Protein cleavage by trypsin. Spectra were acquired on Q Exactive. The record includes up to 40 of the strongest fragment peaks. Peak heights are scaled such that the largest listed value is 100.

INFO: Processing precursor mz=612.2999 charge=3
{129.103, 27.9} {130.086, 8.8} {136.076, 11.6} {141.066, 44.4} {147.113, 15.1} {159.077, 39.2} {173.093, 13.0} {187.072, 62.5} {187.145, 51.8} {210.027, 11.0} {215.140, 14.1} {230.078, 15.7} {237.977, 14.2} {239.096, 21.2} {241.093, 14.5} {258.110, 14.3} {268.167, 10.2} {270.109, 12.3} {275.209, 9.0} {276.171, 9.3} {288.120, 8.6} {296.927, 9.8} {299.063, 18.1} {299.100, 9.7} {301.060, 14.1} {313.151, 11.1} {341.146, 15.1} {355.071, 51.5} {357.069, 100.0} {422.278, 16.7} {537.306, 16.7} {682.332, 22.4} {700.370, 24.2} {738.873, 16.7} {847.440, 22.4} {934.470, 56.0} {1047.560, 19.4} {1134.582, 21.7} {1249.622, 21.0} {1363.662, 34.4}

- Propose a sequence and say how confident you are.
  ADATINDSLSFYDFKK (almost certain, 99%)

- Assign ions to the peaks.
  187.072 b2
934.470 y7
187.145 TI-CO internal
159.077 a2
1363.662 y11
129.103 y1-H2O
700.370 y5
847.440 y6
682.332 y11^2
1134.582 y9
1249.622 y10
1047.560 y8
738.873 y12^2
537.306 y4
422.278 y3
230.078 ND internal
341.146 b4-H2O
147.113 y1
258.110 b3
215.140 TI internal
173.093 AT internal
270.109 DAT-H2O internal
136.076 Imm-Y
276.171 FK internal
275.209 y2
130.086 y1-NH3
288.120 DAT internal